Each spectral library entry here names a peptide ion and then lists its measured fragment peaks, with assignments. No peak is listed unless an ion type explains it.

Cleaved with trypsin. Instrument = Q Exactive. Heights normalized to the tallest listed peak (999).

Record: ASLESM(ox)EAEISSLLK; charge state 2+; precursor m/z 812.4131
129.102(999) y_1-18
254.149(686) b_3-18
1223.618(512) y_11
860.508(454) y_8
547.347(419) y_5
147.112(403) y_1
260.197(387) y_2
1159.616(384) y_11-64
989.550(378) y_9
660.434(315) y_6
373.281(291) y_3
789.475(280) y_7
159.078(275) b_2
460.315(199) y_4
130.086(175) y_1-17
Conf.: 0.99

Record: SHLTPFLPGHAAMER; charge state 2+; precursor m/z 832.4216
1225.611(999) y_11
225.098(943) b_2
338.181(592) b_3
868.407(477) y_8
439.229(277) b_4
1326.665(245) y_12
1439.744(199) y_13
421.219(133) b_4-18
981.484(77) y_9
320.170(73) b_3-18
175.118(70) y_1
197.103(68) a_2
1128.559(53) y_10
245.129(53) int(PF)
195.088(45) int(GH)
823.416(43) p-18^2
851.378(41) y_8-17
251.150(38) int(HL)
613.312(37) y_11^2
1208.586(36) y_11-17
796.430(34) b_7
167.093(19) int(GH-28)
768.440(19) a_7
358.211(19) int(PFL)
207.088(19) b_2-18
771.355(19) y_7
215.139(17) int(LT)
577.272(17) y_5
434.211(16) int(PGHAA)
434.707(16) y_8^2
352.197(15) int(HLT)
363.176(14) int(PGHA)
683.349(14) b_6
120.081(11) imm F
223.155(10) int(HL-28)
Conf.: 0.99

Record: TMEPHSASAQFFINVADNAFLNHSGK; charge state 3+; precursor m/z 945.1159
1173.564(999) y_11
1187.511(608) b_11
1040.446(547) b_10
1386.673(526) y_13
1102.526(486) y_10
1334.581(486) b_12
802.418(356) y_7
428.226(321) y_4
542.267(305) y_5
594.259(296) b_11^2
987.501(287) y_9
1272.634(263) y_12
655.358(261) y_6
233.095(247) b_2
1369.650(246) y_13-17
205.100(233) a_2
235.119(230) int(PH)
1156.544(218) y_11-17
520.727(204) b_10^2
228.135(202) int(IN)
291.166(186) y_3
667.793(184) b_12^2
1085.505(168) y_10-17
912.393(159) b_9
1155.542(157) y_11-18
1499.747(145) y_14
970.468(145) y_9-17
873.457(140) y_8
1447.664(136) b_13
585.260(133) b_11-18^2
375.202(124) int(FIN)
295.144(120) int(FF)
214.119(105) int(NV)
267.149(105) int(FF-28)
596.254(103) b_5
894.381(99) b_9-18
754.315(95) b_7
Conf.: 0.99

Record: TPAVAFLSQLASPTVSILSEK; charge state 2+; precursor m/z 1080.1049
1131.626(999) y_11
973.555(979) y_9
1459.796(883) y_14
270.145(805) b_3
1060.589(722) y_10
1244.708(540) y_12
676.387(539) y_6
440.250(484) b_5
369.213(480) b_4
1572.880(457) y_15
587.318(434) b_6
268.165(383) int(PAV)
476.272(364) y_4
1719.945(354) y_16
569.310(332) b_6-18
339.203(311) int(PAVA)
363.187(308) y_3
700.403(307) b_7
1790.991(300) y_17
486.272(286) int(PAVAF)
422.241(284) b_5-18
169.097(269) int(PA)
199.108(248) b_2
1372.761(246) y_13
341.218(241) a_4
682.396(196) b_7-18
1355.741(182) y_13-17
589.354(168) y_5
915.496(163) b_9
1028.585(161) b_10
171.113(153) a_2
559.327(152) a_6
252.133(139) b_3-18
897.487(124) b_9-18
672.405(122) a_7
412.257(121) a_5
1099.613(115) b_11
775.450(112) y_7
201.123(102) int(LS)
351.202(98) b_4-18
258.144(86) y_2-18
Conf.: 0.99

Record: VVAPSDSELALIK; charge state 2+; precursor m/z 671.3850
199.144(999) b_2
171.149(933) a_2
536.798(719) y_10^2
975.534(417) y_9
147.113(363) y_1
1072.582(323) y_10
129.102(260) y_1-18
888.502(157) y_8
169.097(153) int(AP)
270.181(152) b_3
260.197(140) y_2
141.102(125) int(AP-28)
773.469(119) y_7
444.317(117) y_4
185.092(113) int(PS)
130.086(112) y_1-17
157.097(105) int(PS-28)
300.118(92) int(PSD)
572.320(62) y_11^2
185.128(50) int(LA)
557.404(50) y_5
527.792(49) y_10-18^2
171.113(42) int(VA)
629.273(42) int(PSDSEL)
102.055(38) imm E
157.133(38) int(LA-28)
143.118(35) int(VA-28)
Conf.: 0.99